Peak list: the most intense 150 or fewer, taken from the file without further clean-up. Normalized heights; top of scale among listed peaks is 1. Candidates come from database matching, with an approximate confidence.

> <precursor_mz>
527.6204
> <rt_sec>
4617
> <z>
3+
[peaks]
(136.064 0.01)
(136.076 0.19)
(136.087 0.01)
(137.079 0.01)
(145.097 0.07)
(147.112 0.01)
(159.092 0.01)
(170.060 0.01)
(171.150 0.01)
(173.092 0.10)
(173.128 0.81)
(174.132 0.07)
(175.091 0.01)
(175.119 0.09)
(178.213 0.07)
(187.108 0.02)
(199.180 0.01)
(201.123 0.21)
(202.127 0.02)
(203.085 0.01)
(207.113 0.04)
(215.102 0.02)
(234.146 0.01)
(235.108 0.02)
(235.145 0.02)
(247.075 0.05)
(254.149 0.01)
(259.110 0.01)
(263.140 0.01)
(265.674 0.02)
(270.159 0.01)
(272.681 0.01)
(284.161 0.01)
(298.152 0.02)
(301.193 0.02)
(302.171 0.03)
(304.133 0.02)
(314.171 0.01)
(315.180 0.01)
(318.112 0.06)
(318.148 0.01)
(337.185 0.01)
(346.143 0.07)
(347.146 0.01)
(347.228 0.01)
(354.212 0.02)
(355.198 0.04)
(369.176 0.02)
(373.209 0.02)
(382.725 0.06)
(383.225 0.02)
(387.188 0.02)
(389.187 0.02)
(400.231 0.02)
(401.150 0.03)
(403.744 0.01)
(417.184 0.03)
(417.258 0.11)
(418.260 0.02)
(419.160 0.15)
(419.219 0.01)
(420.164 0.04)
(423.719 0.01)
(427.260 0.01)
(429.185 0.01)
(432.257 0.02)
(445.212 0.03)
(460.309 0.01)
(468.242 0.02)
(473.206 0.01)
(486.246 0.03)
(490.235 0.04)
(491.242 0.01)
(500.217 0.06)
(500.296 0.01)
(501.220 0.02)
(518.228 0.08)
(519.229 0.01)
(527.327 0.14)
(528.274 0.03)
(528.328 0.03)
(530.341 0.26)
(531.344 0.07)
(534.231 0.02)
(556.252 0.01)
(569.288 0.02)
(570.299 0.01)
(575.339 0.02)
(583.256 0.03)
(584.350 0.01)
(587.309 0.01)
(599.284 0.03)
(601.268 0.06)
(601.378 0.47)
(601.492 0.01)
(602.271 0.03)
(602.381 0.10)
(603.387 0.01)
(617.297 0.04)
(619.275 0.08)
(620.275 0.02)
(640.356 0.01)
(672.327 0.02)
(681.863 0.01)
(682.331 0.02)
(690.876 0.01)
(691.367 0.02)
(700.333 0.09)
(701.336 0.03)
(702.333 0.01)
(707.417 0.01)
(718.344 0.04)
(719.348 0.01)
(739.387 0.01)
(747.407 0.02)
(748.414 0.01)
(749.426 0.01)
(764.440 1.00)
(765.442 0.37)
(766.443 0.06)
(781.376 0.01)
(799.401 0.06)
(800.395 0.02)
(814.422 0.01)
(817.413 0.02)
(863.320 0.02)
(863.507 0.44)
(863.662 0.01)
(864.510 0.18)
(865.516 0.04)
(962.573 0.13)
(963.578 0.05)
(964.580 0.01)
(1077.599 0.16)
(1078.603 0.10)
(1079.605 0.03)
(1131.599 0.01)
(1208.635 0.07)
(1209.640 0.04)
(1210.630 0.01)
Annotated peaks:
ion	m/z
y5+	764.440
a2+	173.128
y4+	601.378
y6+	863.507
y5+ 13C	765.442
y3+	530.341
b2+	201.123
imm Y	136.076
y6+ 13C	864.510
y8+	1077.599
int. TAMD	419.160
y7+	962.573
y2+	417.258
int. TA	173.092
y4+ 13C	602.381
y8+ 13C	1078.603
b7-H2O+	700.333
y1+	175.119
b6+	619.275
y3+ 13C	531.344
int. MDV	346.143
y9+	1208.635
int. TA-CO	145.097
a2+ 13C	174.132
b6-H2O+	601.268
y5++	382.725
int. AMD	318.112
y5+ 13C2	766.443
b8-H2O+	799.401
y7+ 13C	963.578
int. MD	247.075
b7+	718.344
y6+ 13C2	865.516
y9+ 13C	1209.640
b4-H2O+	355.198
int. TAMD 13C	420.164
int. YA-CO	207.113
b3+	302.171
b7-H2O+ 13C	701.336
b6-H2O+ 13C	602.271
y8+ 13C2	1079.605
int. MDVV	445.212
y5++ 13C	383.225
y2+ 13C	418.260
b6+ 13C	620.275
y2-NH3+	400.231
int. YA	235.108
b4+	373.209
y6++	432.257
y3++	265.674
y4++	301.193
int. DV	215.102
b8+	817.413
int. VY-CO	235.145
y5-NH3+	747.407
int. TAM	304.133
b2+ 13C	202.127
int. DV-CO	187.108
y4-NH3+	584.350
b3-H2O+	284.161
b7-H2O+ 13C2	702.333
int. VY	263.140
int. AM-CO	175.091
y11-H2O++	681.863
y7+ 13C2	964.580
y4+ 13C2	603.387
y11++	690.876
int. AM	203.085
y5-NH3+ 13C	748.414
int. MDV 13C	347.146
b7+ 13C	719.348
int. DVV	314.171
imm Y 13C	137.079
Rank 1: TVTAMDVVYALK(gg)R
P(correct): 0.99
Next best: nothing close
Chemical formula: C69H117N19O21S
Error: +0.1 ppm
Explained intensity: 83%
Backbone bonds with an ion: 11 of 12
Source protein: Histone H4 (H4C1, P62805)
Position in protein: 81-93
Precursor neutral mass: 1579.839 Da
Order not shown by the fragments: T1-V2

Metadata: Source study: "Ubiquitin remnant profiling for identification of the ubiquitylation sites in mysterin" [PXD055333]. The sample is from Homo sapiens. Experimental condition: strain: HEK293T; material: cells; genotype: mysterin RING finger mutant (H4014N) overexpression; extract: K-ε-GG ubiquitin remnant peptide enrichment. Enzyme used for proteolysis: trypsin. The spectra come from Orbitrap Fusion Lumos, and fragmentation was by HCD.